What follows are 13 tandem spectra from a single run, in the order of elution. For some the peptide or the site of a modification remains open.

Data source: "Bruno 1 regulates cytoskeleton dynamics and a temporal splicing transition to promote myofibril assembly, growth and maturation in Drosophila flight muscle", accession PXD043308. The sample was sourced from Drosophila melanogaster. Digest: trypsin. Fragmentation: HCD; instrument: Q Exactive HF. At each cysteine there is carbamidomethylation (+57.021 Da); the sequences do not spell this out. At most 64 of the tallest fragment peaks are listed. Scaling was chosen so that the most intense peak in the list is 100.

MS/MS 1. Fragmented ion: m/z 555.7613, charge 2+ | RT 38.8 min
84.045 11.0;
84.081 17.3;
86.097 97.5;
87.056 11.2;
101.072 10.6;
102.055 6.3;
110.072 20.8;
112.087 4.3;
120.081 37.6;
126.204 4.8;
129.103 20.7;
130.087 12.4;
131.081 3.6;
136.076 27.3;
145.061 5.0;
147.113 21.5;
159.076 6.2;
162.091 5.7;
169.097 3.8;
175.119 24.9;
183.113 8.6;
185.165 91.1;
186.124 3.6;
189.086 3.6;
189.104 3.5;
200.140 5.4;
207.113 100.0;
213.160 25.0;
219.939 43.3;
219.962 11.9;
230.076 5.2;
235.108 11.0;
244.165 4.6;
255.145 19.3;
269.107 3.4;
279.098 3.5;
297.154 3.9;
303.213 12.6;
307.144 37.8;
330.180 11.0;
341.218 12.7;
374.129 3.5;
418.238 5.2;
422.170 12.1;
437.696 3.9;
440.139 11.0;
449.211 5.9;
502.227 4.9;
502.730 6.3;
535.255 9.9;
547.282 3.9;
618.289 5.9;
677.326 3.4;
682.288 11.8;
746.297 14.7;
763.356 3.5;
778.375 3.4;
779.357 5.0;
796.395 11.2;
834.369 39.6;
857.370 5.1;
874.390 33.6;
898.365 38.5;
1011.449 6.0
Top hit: VLSEM[Oxidation]LDCK
Estimated confidence: confident
Other possibilities: none
Chemical formula: C45H79N11O17S2
Mass error: -1.5 ppm
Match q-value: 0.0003
Neutral mass: 1109.508 Da
Ions assigned:
Imm-E-H2O: 84.045
Imm-K-NH3: 84.081
Imm-L/I: 86.097
Imm-E: 102.055
y1-H2O: 129.103
y1-NH3: 130.087
y1: 147.113
a2: 185.165
b2: 213.160
y2: 307.144
y3: 422.170
y4: 535.255
y5-CH4SO: 618.289
y5: 682.288
y7-CH4SO: 834.369
y7: 898.365
y8: 1011.449

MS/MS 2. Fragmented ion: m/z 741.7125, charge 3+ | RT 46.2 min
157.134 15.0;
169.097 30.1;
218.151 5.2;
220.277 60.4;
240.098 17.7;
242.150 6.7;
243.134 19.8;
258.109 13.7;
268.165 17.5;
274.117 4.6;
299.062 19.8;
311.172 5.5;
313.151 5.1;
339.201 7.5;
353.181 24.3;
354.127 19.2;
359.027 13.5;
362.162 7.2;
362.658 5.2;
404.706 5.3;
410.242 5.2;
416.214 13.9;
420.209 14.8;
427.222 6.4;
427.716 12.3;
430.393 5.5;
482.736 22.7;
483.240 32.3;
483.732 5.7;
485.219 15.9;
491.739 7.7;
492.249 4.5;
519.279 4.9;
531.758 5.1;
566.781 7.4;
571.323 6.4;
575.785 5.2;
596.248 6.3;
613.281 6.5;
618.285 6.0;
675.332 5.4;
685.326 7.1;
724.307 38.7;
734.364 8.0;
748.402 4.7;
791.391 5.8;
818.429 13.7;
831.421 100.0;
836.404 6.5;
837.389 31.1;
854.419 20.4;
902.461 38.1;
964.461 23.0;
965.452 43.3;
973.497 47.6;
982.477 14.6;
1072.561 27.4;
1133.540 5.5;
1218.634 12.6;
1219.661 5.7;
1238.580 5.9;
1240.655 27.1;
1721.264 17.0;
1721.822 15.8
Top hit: QPSHYQIQPAVAAPSQVASDK with an M+1 precursor
Estimated confidence: confident
Other possibilities: none
Chemical formula: C97H152N28O32
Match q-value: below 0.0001
Neutral mass: 2222.116 Da (M+1 peak)
Ions assigned:
int(PA): 169.097
int(QI): 242.150
int(PAV): 268.165
b3: 313.151
int(IQP): 339.201
b6-H2O^2: 362.162
b6-NH3^2: 362.658
int(IQPA): 410.242
y8^2: 416.214
y4: 420.209
b7^2: 427.716
b8-H2O^2: 482.736
b8-H2O^2 13C: 483.240
b8^2: 491.739
y5: 519.279
b9-NH3^2: 531.758
b10-H2O^2: 566.781
b10^2: 575.785
b5-NH3: 596.248
b5: 613.281
b6-NH3: 724.307
y7: 734.364
y8: 831.421
b7-H2O: 836.404
b7-NH3: 837.389
b7: 854.419
y9: 902.461
b8-H2O: 964.461
b8-NH3: 965.452
y10: 973.497
b8: 982.477
y11: 1072.561
b10-NH3: 1133.540
y13: 1240.655

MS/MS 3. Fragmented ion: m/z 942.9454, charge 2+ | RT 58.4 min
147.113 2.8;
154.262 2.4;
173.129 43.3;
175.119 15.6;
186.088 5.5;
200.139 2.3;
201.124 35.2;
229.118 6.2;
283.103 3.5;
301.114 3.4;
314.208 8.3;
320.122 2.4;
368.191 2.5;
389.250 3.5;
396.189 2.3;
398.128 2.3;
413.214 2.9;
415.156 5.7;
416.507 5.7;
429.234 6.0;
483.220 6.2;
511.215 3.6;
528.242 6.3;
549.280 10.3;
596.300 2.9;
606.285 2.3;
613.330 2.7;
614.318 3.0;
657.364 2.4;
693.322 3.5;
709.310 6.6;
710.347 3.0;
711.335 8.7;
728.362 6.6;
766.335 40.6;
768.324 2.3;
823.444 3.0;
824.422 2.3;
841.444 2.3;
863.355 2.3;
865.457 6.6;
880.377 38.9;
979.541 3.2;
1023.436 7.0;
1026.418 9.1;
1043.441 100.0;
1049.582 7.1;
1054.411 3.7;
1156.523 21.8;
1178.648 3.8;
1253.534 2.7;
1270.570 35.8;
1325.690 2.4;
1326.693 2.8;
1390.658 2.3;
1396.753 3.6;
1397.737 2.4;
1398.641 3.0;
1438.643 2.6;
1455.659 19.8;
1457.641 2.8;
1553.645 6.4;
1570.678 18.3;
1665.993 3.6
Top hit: SLLDGQNIYNGCCTLR with an M+1 precursor
Estimated confidence: confident
Other possibilities: none
Chemical formula: C77H126N24O27S2
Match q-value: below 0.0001
Neutral mass: 1883.876 Da (M+1 peak)
Ions assigned:
a2: 173.129
y1: 175.119
int(GQ): 186.088
b2: 201.124
int(LD): 229.118
int(DGQ): 301.114
b3: 314.208
y3: 389.250
int(GQNI): 413.214
int(DGQN): 415.156
b4: 429.234
y4: 549.280
b6-H2O: 596.300
b6: 614.318
y5: 709.310
b7-H2O: 710.347
b7-NH3: 711.335
b7: 728.362
y6: 766.335
b8-NH3: 824.422
b8: 841.444
y7-NH3: 863.355
y7: 880.377
y8-NH3: 1026.418
y8: 1043.441
y9: 1156.523
y10-NH3: 1253.534
y10: 1270.570
y11: 1398.641
y12: 1455.659
y13-NH3: 1553.645
y13: 1570.678

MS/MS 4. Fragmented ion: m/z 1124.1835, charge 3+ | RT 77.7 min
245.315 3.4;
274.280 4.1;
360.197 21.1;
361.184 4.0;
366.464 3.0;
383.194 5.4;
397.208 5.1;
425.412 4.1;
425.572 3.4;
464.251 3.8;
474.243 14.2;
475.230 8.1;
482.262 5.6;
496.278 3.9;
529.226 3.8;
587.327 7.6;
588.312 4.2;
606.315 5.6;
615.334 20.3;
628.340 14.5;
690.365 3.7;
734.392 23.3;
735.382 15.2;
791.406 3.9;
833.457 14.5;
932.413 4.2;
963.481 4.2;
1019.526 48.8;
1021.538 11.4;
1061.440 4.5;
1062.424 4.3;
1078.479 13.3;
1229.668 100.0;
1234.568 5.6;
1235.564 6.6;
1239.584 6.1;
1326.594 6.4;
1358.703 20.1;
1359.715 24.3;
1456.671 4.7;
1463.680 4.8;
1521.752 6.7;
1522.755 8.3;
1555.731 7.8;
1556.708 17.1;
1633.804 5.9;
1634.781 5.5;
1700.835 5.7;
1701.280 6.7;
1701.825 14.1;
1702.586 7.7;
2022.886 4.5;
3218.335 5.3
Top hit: VEGNDSSFLEFEM[Oxidation]TGSTYEPIGEVFLNGQR with an M+2 precursor
Estimated confidence: fairly confident
Other possibilities: none
Chemical formula: C147H218N36O53S
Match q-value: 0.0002
Neutral mass: 3369.529 Da (M+2 peak)
Ions assigned:
y3: 360.197
int(EPIG): 397.208
y4: 474.243
int(PIGEV): 496.278
y5: 587.327
y11^2: 615.334
y6: 734.392
y7: 833.457
b9-NH3: 932.413
y9: 1019.526
b10-NH3: 1061.440
b10: 1078.479
y11: 1229.668
y12: 1358.703
y12 13C: 1359.715
y13: 1521.752
y13 13C: 1522.755

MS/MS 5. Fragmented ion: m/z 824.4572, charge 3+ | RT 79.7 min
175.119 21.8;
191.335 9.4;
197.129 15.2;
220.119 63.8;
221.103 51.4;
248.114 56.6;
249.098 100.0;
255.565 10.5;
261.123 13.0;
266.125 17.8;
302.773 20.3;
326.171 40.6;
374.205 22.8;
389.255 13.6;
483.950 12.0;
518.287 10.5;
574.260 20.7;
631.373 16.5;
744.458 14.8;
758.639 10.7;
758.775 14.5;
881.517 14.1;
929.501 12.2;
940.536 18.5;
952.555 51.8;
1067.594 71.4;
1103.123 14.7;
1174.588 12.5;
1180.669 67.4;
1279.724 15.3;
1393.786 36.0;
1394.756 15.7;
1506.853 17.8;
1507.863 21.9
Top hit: QHPVEPYILNVIDAHIIELTR with an M+1 precursor
Estimated confidence: confident
Other possibilities: none
Chemical formula: C113H180N30O32
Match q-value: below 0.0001
Neutral mass: 2470.350 Da (M+1 peak)
Ions assigned:
y1: 175.119
int(PV): 197.129
b2-H2O: 248.114
b2-NH3: 249.098
int(PY): 261.123
b2: 266.125
int(PVE): 326.171
int(PYI): 374.205
y3: 389.255
y4: 518.287
b5-NH3: 574.260
y5: 631.373
y6: 744.458
y7: 881.517
y16^2: 940.536
y8: 952.555
y9: 1067.594
y19^2: 1103.123
b10-NH3: 1174.588
y10: 1180.669
y11: 1279.724
y12: 1393.786
y13: 1506.853
y13 13C: 1507.863

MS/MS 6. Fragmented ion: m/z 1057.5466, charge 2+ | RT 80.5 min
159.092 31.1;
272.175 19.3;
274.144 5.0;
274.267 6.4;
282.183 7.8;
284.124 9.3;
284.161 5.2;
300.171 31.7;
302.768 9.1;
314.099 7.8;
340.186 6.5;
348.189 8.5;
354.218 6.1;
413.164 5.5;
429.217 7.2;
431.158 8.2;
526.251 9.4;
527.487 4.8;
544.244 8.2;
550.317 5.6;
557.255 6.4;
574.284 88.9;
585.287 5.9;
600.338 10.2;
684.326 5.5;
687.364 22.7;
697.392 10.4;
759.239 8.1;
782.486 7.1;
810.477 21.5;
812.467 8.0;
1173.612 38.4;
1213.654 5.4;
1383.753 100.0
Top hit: LWEDSVPLPELFLPESNK with an M+1 precursor
Estimated confidence: fairly confident
Other possibilities: none
Chemical formula: C99H149N21O30
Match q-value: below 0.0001
Neutral mass: 2113.079 Da (M+1 peak)
Ions assigned:
Imm-W: 159.092
a2: 272.175
int(SVP): 284.161
b2: 300.171
int(LPE): 340.186
y3: 348.189
b3: 429.217
int(WED): 431.158
b4: 544.244
y5-NH3: 557.255
y5: 574.284
int(PELFL): 600.338
y6: 687.364
int(PLPELF): 697.392
y10: 1173.612
y12: 1383.753

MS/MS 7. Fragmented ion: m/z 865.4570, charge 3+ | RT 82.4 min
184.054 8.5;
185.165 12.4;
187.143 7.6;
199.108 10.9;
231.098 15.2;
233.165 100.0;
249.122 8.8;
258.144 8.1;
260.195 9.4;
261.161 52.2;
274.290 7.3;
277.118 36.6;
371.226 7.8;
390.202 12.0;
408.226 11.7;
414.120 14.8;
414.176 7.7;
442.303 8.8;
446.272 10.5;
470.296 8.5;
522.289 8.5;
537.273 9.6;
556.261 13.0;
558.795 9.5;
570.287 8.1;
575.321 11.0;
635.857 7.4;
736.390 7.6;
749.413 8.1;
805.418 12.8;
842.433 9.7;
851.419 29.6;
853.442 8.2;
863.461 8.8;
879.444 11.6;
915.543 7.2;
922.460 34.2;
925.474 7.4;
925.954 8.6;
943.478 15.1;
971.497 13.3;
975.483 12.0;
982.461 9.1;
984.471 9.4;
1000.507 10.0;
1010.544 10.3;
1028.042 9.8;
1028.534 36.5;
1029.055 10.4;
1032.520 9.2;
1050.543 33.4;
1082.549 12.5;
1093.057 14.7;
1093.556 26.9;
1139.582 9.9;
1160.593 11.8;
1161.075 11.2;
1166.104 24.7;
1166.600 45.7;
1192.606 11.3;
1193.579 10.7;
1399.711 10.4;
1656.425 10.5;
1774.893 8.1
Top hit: FLFEIVHRIDEPLMFEEWIK with an M+3 precursor
Estimated confidence: confident
Other possibilities: none
Chemical formula: C125H183N27O31S
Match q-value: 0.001
Neutral mass: 2593.349 Da (M+3 peak)
Ions assigned:
a2: 233.165
int(FE-CO): 249.122
y2: 260.195
b2: 261.161
int(FE): 277.118
int(LFE): 390.202
b3: 408.226
y3: 446.272
b4: 537.273
y4: 575.321
b10^2: 635.857
b6: 749.413
y6: 851.419
y13^2: 853.442
y15^2: 971.497
y7: 982.461
b16-NH3^2: 1000.507
y16^2: 1028.042
y18^2: 1166.104
b18^2: 1166.600
y9: 1192.606
b11: 1399.711

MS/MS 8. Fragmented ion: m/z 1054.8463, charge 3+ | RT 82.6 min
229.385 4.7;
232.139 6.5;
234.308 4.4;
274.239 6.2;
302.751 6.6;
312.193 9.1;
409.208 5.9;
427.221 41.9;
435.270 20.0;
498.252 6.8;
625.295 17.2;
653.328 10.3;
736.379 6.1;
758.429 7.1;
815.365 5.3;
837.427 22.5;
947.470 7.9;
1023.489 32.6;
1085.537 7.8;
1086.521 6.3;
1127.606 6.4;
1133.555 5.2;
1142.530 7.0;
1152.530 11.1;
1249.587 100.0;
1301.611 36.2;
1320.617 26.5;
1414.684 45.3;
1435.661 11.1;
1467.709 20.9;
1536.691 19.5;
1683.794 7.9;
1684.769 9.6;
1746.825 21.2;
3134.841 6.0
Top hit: KFDYVFGDLTDIPITDAPEGETWDFIR with an M+2 precursor
Estimated confidence: confident
Other possibilities: none
Chemical formula: C147H210N32O46
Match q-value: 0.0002
Neutral mass: 3161.517 Da (M+2 peak)
Ions assigned:
int(PIT): 312.193
int(TDIP): 427.221
y3: 435.270
int(PITDA): 498.252
y10^2: 625.295
b5: 653.328
y5: 736.379
y6: 837.427
b17-H2O^2: 947.470
y8: 1023.489
b9: 1085.537
y19-NH3^2: 1086.521
y9: 1152.530
y10: 1249.587
b11: 1301.611
y11: 1320.617
b12: 1414.684
y12: 1435.661
y13: 1536.691
y15: 1746.825

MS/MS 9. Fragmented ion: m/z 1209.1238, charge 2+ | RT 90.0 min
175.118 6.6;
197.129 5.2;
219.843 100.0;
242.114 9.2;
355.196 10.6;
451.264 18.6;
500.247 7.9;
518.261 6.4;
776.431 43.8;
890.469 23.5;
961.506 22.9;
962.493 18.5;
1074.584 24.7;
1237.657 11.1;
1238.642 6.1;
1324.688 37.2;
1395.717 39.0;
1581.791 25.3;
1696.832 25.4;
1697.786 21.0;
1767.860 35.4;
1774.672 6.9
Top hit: SATLYLADWASYLANPEVYLR with an M+1 precursor
Estimated confidence: fairly confident
Other possibilities: none
Chemical formula: C113H166N26O33
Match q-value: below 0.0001
Neutral mass: 2416.233 Da (M+1 peak)
Ions assigned:
y1: 175.118
b3-H2O: 242.114
b4-H2O: 355.196
y3: 451.264
b5-H2O: 518.261
y6: 776.431
y7: 890.469
y8: 961.506
y9: 1074.584
y10: 1237.657
y11: 1324.688
y12: 1395.717
y13: 1581.791
y14: 1696.832
y15: 1767.860

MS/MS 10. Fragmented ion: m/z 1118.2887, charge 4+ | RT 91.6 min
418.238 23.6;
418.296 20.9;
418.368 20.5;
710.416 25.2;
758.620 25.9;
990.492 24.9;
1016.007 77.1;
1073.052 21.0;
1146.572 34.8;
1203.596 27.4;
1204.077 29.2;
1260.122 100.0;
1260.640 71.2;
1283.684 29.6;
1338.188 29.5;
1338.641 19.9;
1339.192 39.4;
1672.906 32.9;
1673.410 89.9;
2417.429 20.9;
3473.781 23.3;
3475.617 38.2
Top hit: EKEPIIYDGDLM[Oxidation]DEEGVLDFLTSLEAMDLPDRIEEVNAK with an M+2 precursor
Estimated confidence: tentative
Other possibilities: none
Neutral mass: 4469.126 Da (M+2 peak)
Ions assigned:
b6: 710.416
y18^2: 1016.007
y21^2: 1203.596
y22^2: 1260.122
y11: 1283.684
y24^2: 1338.188

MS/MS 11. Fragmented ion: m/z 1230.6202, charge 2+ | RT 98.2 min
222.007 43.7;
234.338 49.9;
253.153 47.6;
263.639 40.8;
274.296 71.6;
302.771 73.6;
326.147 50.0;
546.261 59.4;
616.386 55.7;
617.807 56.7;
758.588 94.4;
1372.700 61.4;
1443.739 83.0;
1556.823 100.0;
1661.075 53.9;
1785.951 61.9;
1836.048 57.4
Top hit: YSYLFTQLAEEITQILNEQR with an M+1 precursor
Estimated confidence: leaning
Other possibilities: YSYLFTQ[Deamidated]LAEEITQILNEQR (doubtful)
Deamidation and a 13C precursor both add about 1 Da.
Neutral mass: 2459.226 Da (M+1 peak)
Ions assigned for the leading candidate:
y4: 546.261
y11: 1372.700
y12: 1443.739
y13: 1556.823

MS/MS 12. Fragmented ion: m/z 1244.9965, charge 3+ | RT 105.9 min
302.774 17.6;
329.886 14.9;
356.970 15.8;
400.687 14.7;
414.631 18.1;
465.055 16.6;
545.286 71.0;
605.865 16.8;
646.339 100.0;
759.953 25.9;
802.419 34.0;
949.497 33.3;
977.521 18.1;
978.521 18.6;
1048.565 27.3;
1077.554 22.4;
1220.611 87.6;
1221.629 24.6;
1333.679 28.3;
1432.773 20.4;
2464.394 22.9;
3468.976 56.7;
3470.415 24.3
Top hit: EVFQPHEPIGPPVALDLLFAQVLGDVFGVTPCLR with an M+2 precursor
Estimated confidence: fairly confident
Other possibilities: none
Chemical formula: C174H268N42O47S
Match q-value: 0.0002
Neutral mass: 3731.968 Da (M+2 peak)
Ions assigned:
y4: 545.286
y5: 646.339
y7: 802.419
y8: 949.497
y9: 1048.565
b9: 1077.554
y11: 1220.611
y12: 1333.679
y13: 1432.773

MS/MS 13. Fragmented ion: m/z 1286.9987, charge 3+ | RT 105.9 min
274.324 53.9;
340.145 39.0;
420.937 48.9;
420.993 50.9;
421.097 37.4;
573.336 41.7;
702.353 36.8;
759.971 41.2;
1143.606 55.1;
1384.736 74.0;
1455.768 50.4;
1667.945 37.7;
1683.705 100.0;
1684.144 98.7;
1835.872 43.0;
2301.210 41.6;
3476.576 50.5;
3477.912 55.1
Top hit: LM[Oxidation]VQLSQSQDDEIGDGTTGVVVLAGALLEQAEGLIDR with an M+2 precursor
Estimated confidence: tentative
Other possibilities: none
Neutral mass: 3857.974 Da (M+2 peak)
Ions assigned:
y5: 573.336
y10: 1143.606
y13: 1384.736
y14: 1455.768
y16: 1667.945